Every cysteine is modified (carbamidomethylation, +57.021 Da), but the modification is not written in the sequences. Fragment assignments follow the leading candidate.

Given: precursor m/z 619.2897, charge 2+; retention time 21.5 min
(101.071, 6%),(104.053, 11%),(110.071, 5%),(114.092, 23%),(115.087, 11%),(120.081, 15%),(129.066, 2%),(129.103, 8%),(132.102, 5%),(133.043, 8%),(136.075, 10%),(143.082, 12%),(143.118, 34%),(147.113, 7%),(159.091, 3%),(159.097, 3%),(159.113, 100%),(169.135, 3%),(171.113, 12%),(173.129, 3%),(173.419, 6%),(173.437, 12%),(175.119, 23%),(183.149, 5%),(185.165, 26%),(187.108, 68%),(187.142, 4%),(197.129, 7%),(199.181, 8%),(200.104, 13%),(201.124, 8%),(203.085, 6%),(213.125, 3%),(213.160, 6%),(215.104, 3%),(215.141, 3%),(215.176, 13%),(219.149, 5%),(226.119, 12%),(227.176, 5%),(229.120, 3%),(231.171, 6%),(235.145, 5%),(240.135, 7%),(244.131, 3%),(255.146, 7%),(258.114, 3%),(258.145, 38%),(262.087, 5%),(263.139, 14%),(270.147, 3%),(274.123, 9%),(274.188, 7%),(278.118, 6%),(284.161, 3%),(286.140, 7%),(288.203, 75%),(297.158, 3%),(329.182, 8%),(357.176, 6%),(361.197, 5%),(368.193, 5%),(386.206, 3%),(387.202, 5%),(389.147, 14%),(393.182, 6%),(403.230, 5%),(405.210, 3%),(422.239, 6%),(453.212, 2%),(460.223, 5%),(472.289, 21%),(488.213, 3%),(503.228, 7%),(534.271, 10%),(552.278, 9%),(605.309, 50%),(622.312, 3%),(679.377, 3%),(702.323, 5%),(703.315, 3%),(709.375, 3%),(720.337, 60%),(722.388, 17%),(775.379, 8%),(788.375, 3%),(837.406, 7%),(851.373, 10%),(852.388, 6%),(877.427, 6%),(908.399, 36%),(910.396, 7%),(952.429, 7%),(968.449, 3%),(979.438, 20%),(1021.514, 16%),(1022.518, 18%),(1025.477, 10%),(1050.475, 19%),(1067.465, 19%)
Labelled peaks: {"y1 +R": 175.12, "y3 +TE": 405.21, "y4 +F": 552.28, "y6 +GL": 722.39, "y7 +D": 837.41, "y9 +DD": 1067.47, "b2 +AV": 171.11, "b3 +D": 286.14, "y3-18": 387.20, "y4-18": 534.27, "a2": 143.12, "a3": 258.15, "imm(F)": 120.08}
Likeliest peptide: AVDDDGLFTER - 0.85 / something else - 0.15
Modified residues: none; Precursor mass error: +2.1 ppm; Intensity explained: 17%; Bond coverage: 7 of 10; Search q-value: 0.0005; Precursor neutral mass: 1236.565 Da; Peptide ends: one end was not made by the enzyme; Order not fixed by the main ion series: A1-V2, G6-L7, T9-E10

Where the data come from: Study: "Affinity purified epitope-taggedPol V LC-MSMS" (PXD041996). This one is from Arabidopsis thaliana. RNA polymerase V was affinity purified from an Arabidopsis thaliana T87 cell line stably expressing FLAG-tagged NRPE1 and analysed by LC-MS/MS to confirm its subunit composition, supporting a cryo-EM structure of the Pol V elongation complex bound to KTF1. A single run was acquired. Peptides were generated by digestion with trypsin. MS instrument: Q Exactive | fragmentation: HCD.